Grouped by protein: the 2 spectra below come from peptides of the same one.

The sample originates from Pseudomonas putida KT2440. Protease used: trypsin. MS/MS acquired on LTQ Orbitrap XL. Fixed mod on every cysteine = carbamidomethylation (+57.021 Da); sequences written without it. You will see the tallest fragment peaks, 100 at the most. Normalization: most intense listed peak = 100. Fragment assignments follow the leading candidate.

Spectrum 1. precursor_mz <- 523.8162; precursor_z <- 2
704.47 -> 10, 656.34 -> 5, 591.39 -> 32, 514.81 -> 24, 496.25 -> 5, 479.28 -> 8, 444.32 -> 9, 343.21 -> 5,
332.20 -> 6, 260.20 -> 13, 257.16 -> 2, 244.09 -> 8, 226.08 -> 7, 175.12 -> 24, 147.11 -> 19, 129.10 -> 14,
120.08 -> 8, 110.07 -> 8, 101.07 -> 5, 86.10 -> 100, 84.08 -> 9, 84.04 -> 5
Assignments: 84.04 immonium Q-NH3, 84.08 immonium K-NH3, 86.10 immonium L/I, 101.07 a1, 120.08 immonium F, 129.10 y1-H2O, 147.11 y1, 226.08 b2-H2O, 244.09 b2, 260.20 y2, 332.20 internal IFA, 444.32 y4, 514.81 prec-H2O++, 591.39 y5, 656.34 b6-H2O, 704.47 y6
Plausible peptides:
1. QDVIFALLK	very strong

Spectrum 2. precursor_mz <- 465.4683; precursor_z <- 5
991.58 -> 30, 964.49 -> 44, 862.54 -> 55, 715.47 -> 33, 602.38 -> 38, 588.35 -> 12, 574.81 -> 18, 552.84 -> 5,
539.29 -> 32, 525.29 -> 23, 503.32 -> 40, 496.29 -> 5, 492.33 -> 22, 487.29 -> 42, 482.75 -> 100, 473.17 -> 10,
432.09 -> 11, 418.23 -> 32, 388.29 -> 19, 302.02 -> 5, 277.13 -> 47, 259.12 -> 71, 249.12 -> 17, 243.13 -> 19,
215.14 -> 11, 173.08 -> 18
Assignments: 215.14 internal EI-CO, 243.13 internal EI, 388.29 y3, 418.23 b7++, 473.17 internal PMDE, 482.75 b8++, 487.29 y8-H2O++, 492.33 b4, 496.29 y8++, 503.32 y4, 539.29 b9++, 552.84 y9++, 574.81 b10++, 588.35 y10++, 602.38 y5, 715.47 y6, 862.54 y7, 964.49 b8, 991.58 y8
Plausible peptides:
1. KLLHPMDEIAAIEFLVDKLK	very strong

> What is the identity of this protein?
Transcription termination factor Rho (rho, Q88CG7).

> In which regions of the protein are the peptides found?
QDVIFALLK (32-40), KLLHPMDEIAAIEFLVDKLK (385-404).

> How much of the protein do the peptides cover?
Of 419 residues, they cover 29 (7%).